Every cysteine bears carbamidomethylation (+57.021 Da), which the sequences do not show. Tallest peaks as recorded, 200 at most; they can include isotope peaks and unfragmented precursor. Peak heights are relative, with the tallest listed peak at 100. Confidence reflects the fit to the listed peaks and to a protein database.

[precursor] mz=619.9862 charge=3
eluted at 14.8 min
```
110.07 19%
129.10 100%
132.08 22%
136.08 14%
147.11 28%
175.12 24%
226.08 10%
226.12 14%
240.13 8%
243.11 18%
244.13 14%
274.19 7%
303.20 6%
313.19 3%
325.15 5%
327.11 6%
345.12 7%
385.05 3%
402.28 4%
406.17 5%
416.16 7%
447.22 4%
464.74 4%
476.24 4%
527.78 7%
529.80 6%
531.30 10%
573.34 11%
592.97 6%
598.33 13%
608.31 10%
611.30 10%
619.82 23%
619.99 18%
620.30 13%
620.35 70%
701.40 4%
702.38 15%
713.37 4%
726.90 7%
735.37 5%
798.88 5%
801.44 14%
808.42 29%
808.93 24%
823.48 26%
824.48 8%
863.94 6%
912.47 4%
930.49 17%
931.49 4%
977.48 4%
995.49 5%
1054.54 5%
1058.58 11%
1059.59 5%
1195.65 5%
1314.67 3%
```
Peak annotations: 147.11 y1 +K, 303.20 y3 +GV, 573.34 y6 +AAQ, 702.38 y7 +E, 801.44 y8 +V, 930.49 y9 +E, 1058.58 y10 +K, 529.80 y10 2+, 1195.65 y11 +H, 598.33 y11 2+, 726.90 y13 2+ +EK, 808.42 y14 2+ +Y, 243.11 b2 +NQ, 406.17 b3 +Y, 464.74 b7 2+, 129.10 y1-H2O, 912.47 y9-H2O, 863.94 y15-NH3 2+, 226.08 b2-NH3, 619.99 p 3+, 110.07 imm H, 136.08 imm Y, 808.93 y14 2+ iso1, 931.49 y9 iso1, 1059.59 y10 iso1
Top hit: NQYEKHKEVEAAQGVK
Estimated probability: 99%
Modified residues: none | Monoisotopic mass: 1856.9381 Da | Error: -0.7 ppm | Explained intensity: 53% | Protein match: Eukaryotic translation initiation factor 5B (EIF5B, O60841) | Taxon: Homo sapiens | Observed mass: 1856.937 Da

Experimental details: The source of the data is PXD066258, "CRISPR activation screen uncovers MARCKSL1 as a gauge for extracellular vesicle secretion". Organism: Homo sapiens. Proteins were digested with trypsin. Precursor fragmentation: HCD.